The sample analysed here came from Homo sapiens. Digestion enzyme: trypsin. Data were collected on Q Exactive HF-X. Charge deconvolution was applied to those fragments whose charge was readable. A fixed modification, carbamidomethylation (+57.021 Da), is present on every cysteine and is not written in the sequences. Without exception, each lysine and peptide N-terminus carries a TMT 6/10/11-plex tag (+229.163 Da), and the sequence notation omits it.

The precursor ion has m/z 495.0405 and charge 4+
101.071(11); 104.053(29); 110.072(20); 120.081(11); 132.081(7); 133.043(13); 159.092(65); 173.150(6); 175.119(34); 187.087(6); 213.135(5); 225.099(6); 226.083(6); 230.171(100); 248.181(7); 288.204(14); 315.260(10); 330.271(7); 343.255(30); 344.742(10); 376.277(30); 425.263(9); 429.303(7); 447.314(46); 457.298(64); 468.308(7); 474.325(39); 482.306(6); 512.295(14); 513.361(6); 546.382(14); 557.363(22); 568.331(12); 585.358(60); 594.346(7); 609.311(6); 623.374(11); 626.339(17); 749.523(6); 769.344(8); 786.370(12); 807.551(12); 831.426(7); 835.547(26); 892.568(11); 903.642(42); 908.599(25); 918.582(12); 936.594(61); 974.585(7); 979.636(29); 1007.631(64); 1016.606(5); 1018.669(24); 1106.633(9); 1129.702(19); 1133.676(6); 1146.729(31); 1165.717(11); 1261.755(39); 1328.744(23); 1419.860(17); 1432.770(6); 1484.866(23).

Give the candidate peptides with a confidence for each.
LNQMDQDKVAK (99%)

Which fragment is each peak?
y1 at 376.277, y2 at 447.314, y3 at 546.382, y4 at 903.642, y5 at 1018.669, y6 at 1146.729, y7 at 1261.755, b1 at 343.255, b2 at 457.298, b3 at 585.358, b5 at 831.426, y6-17 at 1129.702, b3-17 at 568.331, a1 at 315.260, a2 at 429.303, a3 at 557.363, imm. Q at 101.071, imm. M at 104.053, intact tag at 230.171